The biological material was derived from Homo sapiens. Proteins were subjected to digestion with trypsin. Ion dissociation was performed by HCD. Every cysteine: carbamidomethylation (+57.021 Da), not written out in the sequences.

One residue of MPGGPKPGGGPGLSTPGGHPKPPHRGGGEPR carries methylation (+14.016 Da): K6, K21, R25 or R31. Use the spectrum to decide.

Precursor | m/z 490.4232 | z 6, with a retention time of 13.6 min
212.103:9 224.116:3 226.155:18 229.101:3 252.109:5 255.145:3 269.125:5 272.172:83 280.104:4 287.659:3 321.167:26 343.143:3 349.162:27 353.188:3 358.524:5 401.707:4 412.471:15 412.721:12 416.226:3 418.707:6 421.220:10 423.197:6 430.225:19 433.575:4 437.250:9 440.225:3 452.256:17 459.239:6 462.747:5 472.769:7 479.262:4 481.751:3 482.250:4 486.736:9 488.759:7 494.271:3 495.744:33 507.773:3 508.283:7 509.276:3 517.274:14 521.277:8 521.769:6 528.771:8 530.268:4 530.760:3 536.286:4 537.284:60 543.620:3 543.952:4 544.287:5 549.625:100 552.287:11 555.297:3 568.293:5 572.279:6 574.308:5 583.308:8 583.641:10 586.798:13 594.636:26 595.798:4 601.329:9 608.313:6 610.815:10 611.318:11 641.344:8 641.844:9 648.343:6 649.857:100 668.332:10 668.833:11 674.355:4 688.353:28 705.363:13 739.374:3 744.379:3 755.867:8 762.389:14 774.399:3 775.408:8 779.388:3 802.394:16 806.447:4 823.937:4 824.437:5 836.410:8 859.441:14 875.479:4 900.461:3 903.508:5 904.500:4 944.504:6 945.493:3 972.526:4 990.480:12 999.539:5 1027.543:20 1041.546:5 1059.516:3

There is a fit between y10+++ at 358.524, y9++ at 488.759 and y10++ at 537.284 and R25, and none between y10+++ at 358.524, y9++ at 488.759 and y10++ at 537.284 and K21. y2 at 272.172 and y6 at 572.279 can be explained by R25 but not by R31. Placement on R25 fits y10++ at 537.284, y16+++ at 549.625 and y12++ at 649.857; placement on K6 does not. The modification is on R25: MPGGPKPGGGPGLSTPGGHPKPPHR[Methyl]GGGEPR.

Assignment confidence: very high, 98%
Fragment annotation:
* 649.857 = y12++
* 549.625 = y16+++
* 272.172 = y2
* 537.284 = y10++
* 495.744 = b12++
* 349.162 = int PGGH
* 226.155 = int PK
* 517.274 = y15+++
* 586.798 = b14-H2O++
* 990.480 = b12
* 552.287 = b13++
* 583.641 = y17+++ 13C
* 601.329 = y11++
* 212.103 = int PGG
* 641.844 = y12-NH3++ 13C
* 486.736 = b12-H2O++
* 437.250 = int PGGPK
* 836.410 = b10
* 641.344 = y12-NH3++
* 528.771 = y10-NH3++
* 583.308 = y17+++
* 775.408 = y15++
* 488.759 = y9++
* 572.279 = y6
* 423.197 = int PGGGPG
* 418.707 = b10++
* 252.109 = int GGH
* 269.125 = int PGGG
* 358.524 = y10+++
* 574.308 = int PGGHPK
* 568.293 = b6
* 824.437 = y16++ 13C
* 433.575 = y12+++
* 823.937 = y16++
* 479.262 = y13+++
* 595.798 = b14++
* 255.145 = y2-NH3
* 494.271 = int PKPGGG
* 343.143 = b4
* 779.388 = b9
* 440.225 = y8++
* 229.101 = b2